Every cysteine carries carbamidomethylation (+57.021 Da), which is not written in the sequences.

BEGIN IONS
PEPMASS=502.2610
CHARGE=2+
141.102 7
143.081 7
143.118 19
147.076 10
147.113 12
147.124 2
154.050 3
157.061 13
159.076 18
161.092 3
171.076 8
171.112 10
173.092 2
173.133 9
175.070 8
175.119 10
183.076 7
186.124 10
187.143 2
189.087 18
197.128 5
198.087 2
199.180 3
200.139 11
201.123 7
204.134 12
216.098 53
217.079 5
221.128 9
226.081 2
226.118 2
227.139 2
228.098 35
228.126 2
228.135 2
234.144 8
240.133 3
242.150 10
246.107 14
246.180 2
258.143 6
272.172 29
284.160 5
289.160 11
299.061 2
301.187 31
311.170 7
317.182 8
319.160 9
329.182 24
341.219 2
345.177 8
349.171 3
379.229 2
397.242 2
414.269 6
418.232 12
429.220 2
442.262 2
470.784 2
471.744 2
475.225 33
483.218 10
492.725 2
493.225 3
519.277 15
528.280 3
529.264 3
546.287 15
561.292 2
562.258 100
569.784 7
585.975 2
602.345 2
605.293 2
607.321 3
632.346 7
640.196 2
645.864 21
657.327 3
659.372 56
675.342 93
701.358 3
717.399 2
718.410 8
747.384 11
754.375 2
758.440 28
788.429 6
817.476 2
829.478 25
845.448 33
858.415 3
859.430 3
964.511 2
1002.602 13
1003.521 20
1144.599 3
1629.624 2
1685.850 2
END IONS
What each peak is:
175.119: y1
289.160: y3
475.225: y5
562.258: y6
675.342: y7
788.429: y8
845.448: y9
159.076: b2
216.098: b3
329.182: b4
442.262: b5
657.327: y7-H2O
198.087: b3-H2O
311.170: b4-H2O
754.375: b9-H2O
301.187: a4
414.269: a5
1003.521: prec
240.133: int LSG-H2O
242.150: int AGI
258.143: int LSG
Assignment: SAGILSGEGGR [0.50] or SAGLLSGEGGR [0.50]

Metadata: The analysed material came from Verticillium dahliae JR2. Sample conditions: strain: JR2; material: mycelium; medium: simulated xylem medium; time: 2 days; extract: GFP pull-down eluate. Digestion: trypsin. The experiment used Q Exactive HF as its mass spectrometer. The software merged each recognised isotope cluster into one peak at charge 1.